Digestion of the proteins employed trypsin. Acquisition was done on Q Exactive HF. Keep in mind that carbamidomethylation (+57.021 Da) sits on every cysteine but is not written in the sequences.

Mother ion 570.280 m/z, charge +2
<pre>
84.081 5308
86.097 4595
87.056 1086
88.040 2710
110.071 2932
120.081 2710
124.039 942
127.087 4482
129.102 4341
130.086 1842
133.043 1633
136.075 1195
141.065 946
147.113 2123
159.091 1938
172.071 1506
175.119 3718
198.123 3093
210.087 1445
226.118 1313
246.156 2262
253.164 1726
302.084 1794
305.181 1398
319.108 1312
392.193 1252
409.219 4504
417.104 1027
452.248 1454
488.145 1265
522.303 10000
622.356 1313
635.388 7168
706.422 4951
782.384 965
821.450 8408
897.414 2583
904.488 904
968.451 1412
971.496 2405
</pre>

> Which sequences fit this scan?
NGM[Oxidation]DAILYAR 99%

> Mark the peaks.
{"y4": 522.30, "y7": 821.45, "y5": 635.39, "y6": 706.42, "Imm-L/I": 86.10, "y3": 409.22, "y1": 175.12, "Imm-D": 88.04, "y2": 246.16, "b3-NH3": 302.08, "b2": 172.07, "b3": 319.11, "b5-NH3": 488.15, "y3-NH3": 392.19, "Imm-Y": 136.08, "a1": 87.06, "b4-NH3": 417.10, "y8-CH4SO": 904.49}

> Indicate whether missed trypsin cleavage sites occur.
Missed cleavages: none.

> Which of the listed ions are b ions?
b2 and b3.

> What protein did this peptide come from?
Uncharacterized protein (DPMN_153821, A0A9D4FQL9), residues 421 to 430; it is shared, with other genes numbering 1.